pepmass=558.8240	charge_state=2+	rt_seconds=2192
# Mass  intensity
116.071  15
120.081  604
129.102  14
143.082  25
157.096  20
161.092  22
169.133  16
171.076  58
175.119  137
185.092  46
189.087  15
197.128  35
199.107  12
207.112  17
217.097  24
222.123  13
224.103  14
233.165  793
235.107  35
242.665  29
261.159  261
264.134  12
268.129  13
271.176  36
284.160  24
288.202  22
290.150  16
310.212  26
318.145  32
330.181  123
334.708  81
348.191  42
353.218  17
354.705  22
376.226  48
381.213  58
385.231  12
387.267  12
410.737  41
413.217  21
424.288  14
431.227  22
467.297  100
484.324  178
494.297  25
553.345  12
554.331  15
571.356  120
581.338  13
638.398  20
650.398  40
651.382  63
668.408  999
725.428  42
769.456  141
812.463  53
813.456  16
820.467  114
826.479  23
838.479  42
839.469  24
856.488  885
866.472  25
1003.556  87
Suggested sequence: LFSTPSPVIR
Estimated confidence: 0.99
Also possible: none
Modifications: none
Share of listed intensity explained: 90%
Precursor neutral mass: 1115.633 Da
Order not fixed by the main ion series: none
Ion assignments:
m/z 120.081: immonium F
m/z 157.096: internal PS-CO
m/z 161.092: internal ST-CO
m/z 169.133: internal PV-CO
m/z 171.076: internal ST-H2O
m/z 175.119: y1
m/z 185.092: internal PS
m/z 189.087: internal ST
m/z 197.128: internal PV
m/z 199.107: internal TP
m/z 207.112: internal FS-CO
m/z 217.097: internal FS-H2O
m/z 233.165: a2
m/z 235.107: internal FS
m/z 261.159: b2
m/z 271.176: y2-NH3
m/z 284.160: internal SPV
m/z 288.202: y2
m/z 310.212: internal PVI
m/z 330.181: b3-H2O
m/z 334.708: y6^2
m/z 348.191: b3
m/z 376.226: y7-H2O^2
m/z 381.213: internal PSPV
m/z 385.231: y7^2
m/z 387.267: y3
m/z 431.227: b4-H2O
m/z 467.297: y4-NH3
m/z 484.324: y4
m/z 494.297: internal PSPVI
m/z 553.345: y5-H2O
m/z 554.331: y5-NH3
m/z 571.356: y5
m/z 650.398: y6-H2O
m/z 651.382: y6-NH3
m/z 668.408: y6
m/z 769.456: y7
m/z 838.479: y8-H2O
m/z 839.469: y8-NH3
m/z 856.488: y8
m/z 1003.556: y9

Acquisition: Experimental condition: run type: standard. Fragmentation was carried out by HCD. Source: synthetic peptides.